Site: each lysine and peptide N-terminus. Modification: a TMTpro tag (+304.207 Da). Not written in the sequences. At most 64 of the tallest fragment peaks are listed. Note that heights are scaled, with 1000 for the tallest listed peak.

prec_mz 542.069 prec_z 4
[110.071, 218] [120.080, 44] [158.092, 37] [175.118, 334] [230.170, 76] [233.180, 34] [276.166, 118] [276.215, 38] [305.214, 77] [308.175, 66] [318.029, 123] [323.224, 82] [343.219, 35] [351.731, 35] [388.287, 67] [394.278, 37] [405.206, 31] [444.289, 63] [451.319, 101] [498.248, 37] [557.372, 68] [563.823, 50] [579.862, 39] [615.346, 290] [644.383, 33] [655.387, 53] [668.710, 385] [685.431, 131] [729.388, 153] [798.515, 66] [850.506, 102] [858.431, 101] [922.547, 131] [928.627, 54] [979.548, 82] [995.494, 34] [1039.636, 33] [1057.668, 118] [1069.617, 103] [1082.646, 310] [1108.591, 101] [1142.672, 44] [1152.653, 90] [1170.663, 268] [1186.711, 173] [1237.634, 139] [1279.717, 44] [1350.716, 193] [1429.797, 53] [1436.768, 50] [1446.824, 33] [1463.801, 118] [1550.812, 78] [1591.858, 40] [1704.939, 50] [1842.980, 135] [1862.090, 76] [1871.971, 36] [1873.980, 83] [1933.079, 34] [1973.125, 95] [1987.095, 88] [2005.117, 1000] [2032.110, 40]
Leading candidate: RLQLLEEENKER (99%)
Mods: only the fixed ones
Chemical formula: C81[13C]14H163N23[15N]4O29
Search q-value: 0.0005
Protein: Mitochondrial fission factor (Mff, Q6PCP5)
Neutral mass: 2164.247 Da
Order not fixed by the main ion series: none
Ion assignments: 158.092 -> y1-NH3 | 175.118 -> y1 | 305.214 -> cleaved tag | 343.219 -> b3-NH3²⁺ | 351.731 -> b3²⁺ | 557.372 -> b2-NH3 | 685.431 -> b3-NH3 | 798.515 -> b4-NH3 | 850.506 -> y4 | 922.547 -> b10-H2O²⁺ | 928.627 -> b5 | 979.548 -> y5 | 1057.668 -> b6 | 1108.591 -> y6 | 1186.711 -> b7 | 1237.634 -> y7 | 1350.716 -> y8 | 1429.797 -> b9 | 1463.801 -> y9 | 1591.858 -> y10 | 1704.939 -> y11 | 1862.090 -> b10 | 1973.125 -> b11-H2O

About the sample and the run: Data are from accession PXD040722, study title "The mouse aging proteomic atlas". Source organism: Mus musculus. Sample conditions: strain: C57BL/6J; genotype: wild type; mixed in run: ages 6, 15, 24 and 30 months. Protease: trypsin. Mass spectrometer: Orbitrap Fusion Lumos.